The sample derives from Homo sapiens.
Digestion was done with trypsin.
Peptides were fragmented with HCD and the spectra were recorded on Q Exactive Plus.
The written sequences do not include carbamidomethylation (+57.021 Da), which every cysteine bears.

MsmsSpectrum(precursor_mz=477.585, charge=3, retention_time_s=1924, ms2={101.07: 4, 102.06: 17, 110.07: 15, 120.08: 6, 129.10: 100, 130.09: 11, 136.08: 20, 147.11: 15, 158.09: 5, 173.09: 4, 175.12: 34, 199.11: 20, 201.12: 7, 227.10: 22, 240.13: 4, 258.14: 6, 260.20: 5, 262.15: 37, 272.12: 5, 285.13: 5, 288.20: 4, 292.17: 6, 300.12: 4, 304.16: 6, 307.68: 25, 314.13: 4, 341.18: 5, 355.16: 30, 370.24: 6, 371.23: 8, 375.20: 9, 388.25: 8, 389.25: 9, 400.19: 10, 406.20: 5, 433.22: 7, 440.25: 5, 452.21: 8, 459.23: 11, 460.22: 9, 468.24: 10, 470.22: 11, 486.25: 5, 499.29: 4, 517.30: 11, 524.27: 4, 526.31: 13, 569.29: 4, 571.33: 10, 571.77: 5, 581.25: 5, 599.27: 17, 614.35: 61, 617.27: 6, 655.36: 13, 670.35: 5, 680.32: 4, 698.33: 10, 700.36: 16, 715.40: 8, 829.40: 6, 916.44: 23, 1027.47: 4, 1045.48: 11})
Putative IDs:
1) ETKEEVTPEQLK (almost certain)
Formula: C61H103N15O24 | Calculated monoisotopic mass: 1429.7300 Da | Explained intensity: 49% | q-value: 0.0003 | Source protein: Probable U3 small nucleolar RNA-associated protein 11 (UTP11, Q9Y3A2) | Residues: 84-95 | Residues the ladder does not order: E1-E5
Peaks accounted for: Imm-Q = 101.07, a1 = 102.06, y1-H2O = 129.10, y1-NH3 = 130.09, y1 = 147.11, y2 = 260.20, y5++ = 307.68, b3-H2O = 341.18, internal-PEQ = 355.16, y3-H2O = 370.24, y3-NH3 = 371.23, y3 = 388.25, b7-H2O++ = 400.19, internal-PEQL = 468.24, b4-H2O = 470.22, internal-KEEV = 486.25, y4-H2O = 499.29, y4 = 517.30, b5-H2O = 599.27, y5 = 614.35, b5 = 617.27, b6-H2O = 698.33, y6 = 715.40